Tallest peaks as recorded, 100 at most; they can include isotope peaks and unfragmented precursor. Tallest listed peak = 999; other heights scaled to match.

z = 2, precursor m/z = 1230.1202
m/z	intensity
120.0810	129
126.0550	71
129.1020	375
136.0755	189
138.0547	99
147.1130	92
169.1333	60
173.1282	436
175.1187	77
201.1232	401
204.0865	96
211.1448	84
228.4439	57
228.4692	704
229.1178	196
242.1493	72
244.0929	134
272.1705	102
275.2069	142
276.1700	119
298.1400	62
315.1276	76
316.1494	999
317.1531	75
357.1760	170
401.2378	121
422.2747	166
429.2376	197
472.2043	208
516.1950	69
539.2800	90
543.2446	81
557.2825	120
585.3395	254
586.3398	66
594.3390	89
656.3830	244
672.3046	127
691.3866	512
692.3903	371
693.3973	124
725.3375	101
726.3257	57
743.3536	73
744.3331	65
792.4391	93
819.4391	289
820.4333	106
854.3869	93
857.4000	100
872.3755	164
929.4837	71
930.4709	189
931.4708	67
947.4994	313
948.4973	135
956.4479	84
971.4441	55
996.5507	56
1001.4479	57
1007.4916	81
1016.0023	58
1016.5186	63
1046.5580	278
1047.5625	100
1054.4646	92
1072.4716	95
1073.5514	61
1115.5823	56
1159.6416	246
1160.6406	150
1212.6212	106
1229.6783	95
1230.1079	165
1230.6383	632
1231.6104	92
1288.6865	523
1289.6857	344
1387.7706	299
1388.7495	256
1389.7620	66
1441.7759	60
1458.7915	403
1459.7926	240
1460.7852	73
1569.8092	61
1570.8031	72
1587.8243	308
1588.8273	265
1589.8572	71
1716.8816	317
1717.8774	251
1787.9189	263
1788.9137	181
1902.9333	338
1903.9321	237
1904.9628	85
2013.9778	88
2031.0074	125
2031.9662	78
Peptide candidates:
1. TVDLQDAEEAVELVQYAYFKK - almost certain, 99%
Modifications: none; Elemental formula: C112H171N25O37; Share of listed intensity explained: 70%; From protein: DNA replication licensing factor MCM3 (MCM3, P25205); Order not fixed by the main ion series: T1-V2
Fragment ions:
- 120.0810: immonium F
- 129.1020: y1-H2O
- 136.0755: immonium Y
- 147.1130: y1
- 173.1282: a2
- 201.1232: b2
- 229.1178: int(DL)
- 242.1493: int(LQ)
- 244.0929: int(QD)
- 275.2069: y2
- 276.1700: int(FK)
- 298.1400: b3-H2O
- 315.1276: int(QDA)
- 316.1494: b3
- 317.1531: b3 isotope
- 357.1760: int(DLQ)
- 401.2378: a4
- 422.2747: y3
- 429.2376: b4
- 472.2043: int(DLQD)
- 539.2800: b5-H2O
- 557.2825: b5
- 585.3395: y4
- 586.3398: y4 isotope
- 656.3830: y5
- 672.3046: b6
- 725.3375: b7-H2O
- 726.3257: b7-NH3
- 743.3536: b7
- 819.4391: y6
- 854.3869: b8-H2O
- 930.4709: y7-NH3
- 931.4708: y7-NH3 isotope
- 947.4994: y7
- 948.4973: y7 isotope
- 1001.4479: b9
- 1007.4916: y17-NH3^2
- 1016.0023: y17^2
- 1046.5580: y8
- 1047.5625: y8 isotope
- 1054.4646: b10-H2O
- 1072.4716: b10
- 1159.6416: y9
- 1160.6406: y9 isotope
- 1288.6865: y10
- 1289.6857: y10 isotope
- 1387.7706: y11
- 1441.7759: y12-NH3
- 1458.7915: y12
- 1459.7926: y12 isotope
- 1460.7852: y12 2nd isotope
- 1569.8092: y13-H2O
- 1570.8031: y13-NH3
- 1587.8243: y13
- 1588.8273: y13 isotope
- 1716.8816: y14
- 1717.8774: y14 isotope
- 1787.9189: y15
- 1788.9137: y15 isotope
- 1902.9333: y16
- 1903.9321: y16 isotope
- 2013.9778: y17-NH3
- 2031.0074: y17

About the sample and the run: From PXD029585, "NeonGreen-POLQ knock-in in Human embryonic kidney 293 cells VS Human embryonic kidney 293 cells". The origin of the sample is Homo sapiens. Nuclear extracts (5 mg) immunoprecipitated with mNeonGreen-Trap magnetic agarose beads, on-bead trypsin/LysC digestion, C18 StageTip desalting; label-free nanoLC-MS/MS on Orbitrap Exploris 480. Experimental condition: strain: HEK-293T; material: nuclear extract; extract: mNeonGreen-Trap immunoprecipitation. The proteins had been digested by trypsin. MS instrument: Orbitrap Exploris 480 | fragmentation: HCD.